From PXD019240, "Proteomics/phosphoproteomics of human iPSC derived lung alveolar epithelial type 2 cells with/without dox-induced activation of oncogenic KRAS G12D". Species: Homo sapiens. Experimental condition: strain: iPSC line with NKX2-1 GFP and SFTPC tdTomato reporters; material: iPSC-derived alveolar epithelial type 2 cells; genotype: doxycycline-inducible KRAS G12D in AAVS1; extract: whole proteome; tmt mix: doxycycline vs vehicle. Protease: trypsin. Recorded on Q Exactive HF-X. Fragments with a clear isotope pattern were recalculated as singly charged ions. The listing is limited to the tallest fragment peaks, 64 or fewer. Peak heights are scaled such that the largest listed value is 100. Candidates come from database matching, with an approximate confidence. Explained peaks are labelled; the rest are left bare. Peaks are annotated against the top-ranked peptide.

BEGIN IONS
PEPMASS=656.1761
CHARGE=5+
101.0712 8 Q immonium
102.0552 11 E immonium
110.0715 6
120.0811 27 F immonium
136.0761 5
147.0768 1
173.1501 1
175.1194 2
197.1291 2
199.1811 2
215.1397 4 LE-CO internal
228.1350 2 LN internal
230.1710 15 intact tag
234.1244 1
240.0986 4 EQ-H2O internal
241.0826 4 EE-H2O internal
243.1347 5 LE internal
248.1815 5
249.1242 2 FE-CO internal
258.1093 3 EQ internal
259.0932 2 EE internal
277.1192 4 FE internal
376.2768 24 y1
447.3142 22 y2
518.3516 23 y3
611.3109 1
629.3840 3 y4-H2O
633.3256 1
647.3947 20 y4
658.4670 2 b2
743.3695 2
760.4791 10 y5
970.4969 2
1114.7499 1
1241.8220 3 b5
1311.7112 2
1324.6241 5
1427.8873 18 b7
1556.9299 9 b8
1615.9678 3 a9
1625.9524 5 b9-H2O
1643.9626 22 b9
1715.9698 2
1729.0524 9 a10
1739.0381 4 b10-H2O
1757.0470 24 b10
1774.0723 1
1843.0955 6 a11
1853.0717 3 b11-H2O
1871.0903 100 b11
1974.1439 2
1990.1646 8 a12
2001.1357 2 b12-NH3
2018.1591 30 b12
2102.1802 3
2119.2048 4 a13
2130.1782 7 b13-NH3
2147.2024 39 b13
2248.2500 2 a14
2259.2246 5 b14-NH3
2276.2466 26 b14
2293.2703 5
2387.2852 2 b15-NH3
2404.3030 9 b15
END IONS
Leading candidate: [TMT6plex]-AK[TMT6plex]PK[TMT6plex]EADESLNFEEQILEAAK[TMT6plex]
Probability: 0.99
Alternatives: none close
Formula: C135[13C]16H246N30[15N]4O45; Error: +0.5 ppm; Matched intensity: 91%; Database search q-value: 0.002; From protein: Talin-1 (TLN1, Q9Y490); Position in protein: 2330-2350; Neutral mass: 3275.844 Da; Residues whose order the peaks leave open: A1-K2, P3-E5, A6-D7